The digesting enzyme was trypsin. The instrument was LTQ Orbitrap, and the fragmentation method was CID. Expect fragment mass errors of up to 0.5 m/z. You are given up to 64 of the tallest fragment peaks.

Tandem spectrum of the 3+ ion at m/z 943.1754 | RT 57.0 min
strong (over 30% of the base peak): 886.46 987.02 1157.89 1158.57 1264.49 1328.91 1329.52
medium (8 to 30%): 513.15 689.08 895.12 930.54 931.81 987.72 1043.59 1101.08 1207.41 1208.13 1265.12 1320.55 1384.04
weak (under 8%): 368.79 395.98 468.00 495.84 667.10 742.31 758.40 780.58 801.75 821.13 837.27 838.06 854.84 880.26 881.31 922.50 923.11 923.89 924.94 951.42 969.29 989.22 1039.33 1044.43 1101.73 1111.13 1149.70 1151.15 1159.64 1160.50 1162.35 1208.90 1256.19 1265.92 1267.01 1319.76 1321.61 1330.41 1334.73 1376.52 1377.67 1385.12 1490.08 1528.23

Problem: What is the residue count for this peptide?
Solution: 26 amino acid residues.

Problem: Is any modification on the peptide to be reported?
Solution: No, there is none to report.

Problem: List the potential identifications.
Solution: AVENVNDIIADAILGFDVRDQLAIDK (prob. 99%)

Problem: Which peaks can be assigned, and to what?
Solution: b5 = 513.15 | y12^2+ = 689.08 | b7 = 742.31 | y16^2+ = 895.12 | y17^2+ = 930.54 | b9-NH3 = 951.42 | y18^2+ = 987.02 | y19^2+ = 1043.59 | y20^2+ = 1101.08 | y21^2+ = 1158.57 | y22^2+ = 1208.13 | y23^2+ = 1264.49 | y11 = 1319.76 | y24^2+ = 1329.52

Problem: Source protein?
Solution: Enolase (eno, A0A2T5IN80), residues 67 to 92.